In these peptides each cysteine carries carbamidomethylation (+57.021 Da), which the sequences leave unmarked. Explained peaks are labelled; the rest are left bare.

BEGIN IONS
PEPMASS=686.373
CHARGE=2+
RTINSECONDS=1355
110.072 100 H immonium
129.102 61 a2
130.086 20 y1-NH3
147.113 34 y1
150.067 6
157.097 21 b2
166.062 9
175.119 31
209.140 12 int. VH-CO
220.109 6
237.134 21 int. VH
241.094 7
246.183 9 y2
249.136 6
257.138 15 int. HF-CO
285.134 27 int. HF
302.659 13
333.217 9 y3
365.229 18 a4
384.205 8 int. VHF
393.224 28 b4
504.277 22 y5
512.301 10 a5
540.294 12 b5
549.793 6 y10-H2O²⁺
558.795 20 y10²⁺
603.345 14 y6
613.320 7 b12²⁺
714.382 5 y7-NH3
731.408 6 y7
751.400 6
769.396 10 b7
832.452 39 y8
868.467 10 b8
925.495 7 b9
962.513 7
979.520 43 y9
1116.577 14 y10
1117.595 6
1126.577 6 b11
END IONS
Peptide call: GVVHFTQVGNSVK
Probability: 99%
Modified residues: none | Calculated mass: 1370.7306 Da | Matched intensity: 86% | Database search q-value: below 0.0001

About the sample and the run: Species of origin: Echinococcus multilocularis. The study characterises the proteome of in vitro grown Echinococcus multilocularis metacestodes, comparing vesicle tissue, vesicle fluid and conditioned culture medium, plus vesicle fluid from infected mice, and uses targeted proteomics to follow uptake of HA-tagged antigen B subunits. Recorded for this sample: material: metacestode vesicle tissue; method: nanoLC C18, Q Exactive, data-dependent label-free. For digestion, trypsin was used. Dissociation method: HCD.